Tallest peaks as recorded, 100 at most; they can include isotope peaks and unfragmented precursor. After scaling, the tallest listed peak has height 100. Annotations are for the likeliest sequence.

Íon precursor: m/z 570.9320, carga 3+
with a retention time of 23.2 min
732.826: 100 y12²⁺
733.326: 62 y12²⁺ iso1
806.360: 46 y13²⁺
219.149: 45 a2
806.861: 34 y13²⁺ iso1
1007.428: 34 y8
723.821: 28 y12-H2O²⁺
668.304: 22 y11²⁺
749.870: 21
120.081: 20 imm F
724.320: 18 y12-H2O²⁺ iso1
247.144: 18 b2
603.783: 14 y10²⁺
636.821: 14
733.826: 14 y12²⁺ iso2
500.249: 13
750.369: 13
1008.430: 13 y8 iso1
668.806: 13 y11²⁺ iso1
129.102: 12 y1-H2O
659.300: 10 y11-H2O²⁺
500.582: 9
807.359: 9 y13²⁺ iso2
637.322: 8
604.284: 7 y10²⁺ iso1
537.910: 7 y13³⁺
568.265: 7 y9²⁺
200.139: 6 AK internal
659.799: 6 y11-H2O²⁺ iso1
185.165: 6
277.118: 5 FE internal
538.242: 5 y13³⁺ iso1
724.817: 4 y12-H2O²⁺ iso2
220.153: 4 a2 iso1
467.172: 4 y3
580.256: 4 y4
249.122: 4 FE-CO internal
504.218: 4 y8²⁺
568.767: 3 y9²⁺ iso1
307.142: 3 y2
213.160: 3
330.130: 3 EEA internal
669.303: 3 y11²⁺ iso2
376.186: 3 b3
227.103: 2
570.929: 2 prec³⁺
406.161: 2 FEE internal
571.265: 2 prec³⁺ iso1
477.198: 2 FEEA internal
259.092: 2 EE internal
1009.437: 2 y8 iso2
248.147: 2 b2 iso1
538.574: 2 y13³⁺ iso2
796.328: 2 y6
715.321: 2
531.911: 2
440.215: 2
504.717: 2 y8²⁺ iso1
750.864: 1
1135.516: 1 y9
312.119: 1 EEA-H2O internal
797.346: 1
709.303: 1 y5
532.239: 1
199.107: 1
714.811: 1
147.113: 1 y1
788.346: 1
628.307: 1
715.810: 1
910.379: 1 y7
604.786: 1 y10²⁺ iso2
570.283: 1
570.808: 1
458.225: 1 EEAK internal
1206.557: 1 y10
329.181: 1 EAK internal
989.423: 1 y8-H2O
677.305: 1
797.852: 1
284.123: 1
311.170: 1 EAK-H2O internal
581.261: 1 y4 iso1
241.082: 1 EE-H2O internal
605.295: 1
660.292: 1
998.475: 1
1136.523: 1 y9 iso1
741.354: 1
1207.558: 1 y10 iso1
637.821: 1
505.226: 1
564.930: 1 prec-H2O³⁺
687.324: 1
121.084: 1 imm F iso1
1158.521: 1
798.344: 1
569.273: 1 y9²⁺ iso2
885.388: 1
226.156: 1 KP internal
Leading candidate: VFEEAKPNSELC[Carbamidomethyl]C[Carbamidomethyl]K
Probability correct: 99%
PTMs: carbamidomethylation on C12 and carbamidomethylation on C13
Molecular formula: C72H115N19O25S2
Mass error: -0.7 ppm
Share of listed intensity explained: 84%
Cleavages seen: 13 of 13
Stretches of unproven order: none

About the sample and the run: Fragmented using HCD. Sample: chemically synthesised peptides.